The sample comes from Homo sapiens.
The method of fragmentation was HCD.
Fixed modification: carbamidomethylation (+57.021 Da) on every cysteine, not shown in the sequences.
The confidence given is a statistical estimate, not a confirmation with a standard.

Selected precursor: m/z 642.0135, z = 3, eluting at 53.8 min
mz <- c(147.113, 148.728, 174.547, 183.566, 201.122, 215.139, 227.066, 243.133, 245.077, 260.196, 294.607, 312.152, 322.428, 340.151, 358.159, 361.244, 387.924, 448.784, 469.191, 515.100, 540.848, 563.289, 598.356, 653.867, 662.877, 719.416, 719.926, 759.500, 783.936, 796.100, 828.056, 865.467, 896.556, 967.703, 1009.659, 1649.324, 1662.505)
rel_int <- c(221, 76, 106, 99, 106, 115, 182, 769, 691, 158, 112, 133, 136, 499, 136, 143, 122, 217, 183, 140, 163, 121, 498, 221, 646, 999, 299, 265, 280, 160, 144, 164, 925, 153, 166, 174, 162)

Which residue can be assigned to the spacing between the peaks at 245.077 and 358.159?
A residue mass of 113.084, that of leucine or isoleucine (L/I), matches the observed gap of 113.082.

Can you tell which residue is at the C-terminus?
K, lysine.

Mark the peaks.
147.113,y1
215.139,int. LT
227.066,b2-H2O
243.133,int. LE
245.077,b2
260.196,y2
340.151,b3-H2O
358.159,b3
361.244,y3
448.784,y8^2
469.191,b4-H2O
540.848,y10^2
598.356,y11^2
653.867,y12-H2O^2
662.877,y12^2
719.416,y13^2
759.500,y7
783.936,y14^2
896.556,y8

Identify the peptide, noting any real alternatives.
1) EDLELEDAIHTAILTLK (near certain)

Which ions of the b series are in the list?
b2 and b3.

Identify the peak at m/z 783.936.
You are looking at y14^2 at m/z 783.936, which corresponds to the last 14 residues (ELEDAIHTAILTLK), charge 2+.